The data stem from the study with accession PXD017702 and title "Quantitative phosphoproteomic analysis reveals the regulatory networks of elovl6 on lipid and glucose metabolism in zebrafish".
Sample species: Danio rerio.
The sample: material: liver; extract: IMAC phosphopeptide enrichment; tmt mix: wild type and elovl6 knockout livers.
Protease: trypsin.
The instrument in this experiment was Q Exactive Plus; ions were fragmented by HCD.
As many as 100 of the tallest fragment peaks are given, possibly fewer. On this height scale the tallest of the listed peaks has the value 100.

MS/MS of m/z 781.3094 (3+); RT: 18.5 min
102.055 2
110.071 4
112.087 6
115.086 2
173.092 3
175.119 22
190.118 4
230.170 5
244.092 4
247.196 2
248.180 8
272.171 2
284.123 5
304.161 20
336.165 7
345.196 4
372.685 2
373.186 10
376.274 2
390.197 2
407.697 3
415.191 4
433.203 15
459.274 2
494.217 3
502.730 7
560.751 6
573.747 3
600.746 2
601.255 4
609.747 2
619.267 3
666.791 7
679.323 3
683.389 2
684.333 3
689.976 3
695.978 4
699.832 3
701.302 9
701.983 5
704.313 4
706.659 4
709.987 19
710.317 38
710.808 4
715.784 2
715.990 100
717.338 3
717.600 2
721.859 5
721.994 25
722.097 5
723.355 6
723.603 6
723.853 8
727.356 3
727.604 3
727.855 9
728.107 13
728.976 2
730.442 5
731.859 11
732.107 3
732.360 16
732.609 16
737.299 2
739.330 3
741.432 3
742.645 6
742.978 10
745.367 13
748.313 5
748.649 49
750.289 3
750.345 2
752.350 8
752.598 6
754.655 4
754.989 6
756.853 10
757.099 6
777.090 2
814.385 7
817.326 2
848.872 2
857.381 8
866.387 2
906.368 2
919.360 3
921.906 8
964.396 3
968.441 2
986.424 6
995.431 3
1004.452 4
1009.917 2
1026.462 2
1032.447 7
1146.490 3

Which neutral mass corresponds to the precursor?
M = (m/z − 1.00728) × 3 = 2340.906 Da.

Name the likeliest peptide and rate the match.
{"(+229.16)-DREDS(+79.97)PDRFS(+79.97)EADEER": "high, 99%"}

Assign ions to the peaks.
precursor-H3PO4+++ 748.649, y1+ 175.119, y2+ 304.161, y3+ 433.203, b4+ 745.367, b4++ 373.186, y11-H3PO4++ 666.791, b5-H3PO4+ 814.385, immonium R-NH3 112.087, y9-H3PO4++ 560.751, whole tag 230.170, y6+ 748.313, y3-H2O+ 415.191, y5-H2O+ 601.255, b1+ 345.196, y5+ 619.267, b4-H2O+ 727.356, y12-H3PO4++ 750.289, b5-H3PO4++ 407.697, y8-H3PO4+ 964.396, y11++ 715.784, b7-H3PO4+ 1026.462, y9++ 609.747, y7-H3PO4+ 817.326, b13-H3PO4++ 906.368, immonium E 102.055

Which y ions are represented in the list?
y1, y2, y3, y5, y6, y9 and y11.

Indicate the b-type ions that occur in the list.
b1 and b4.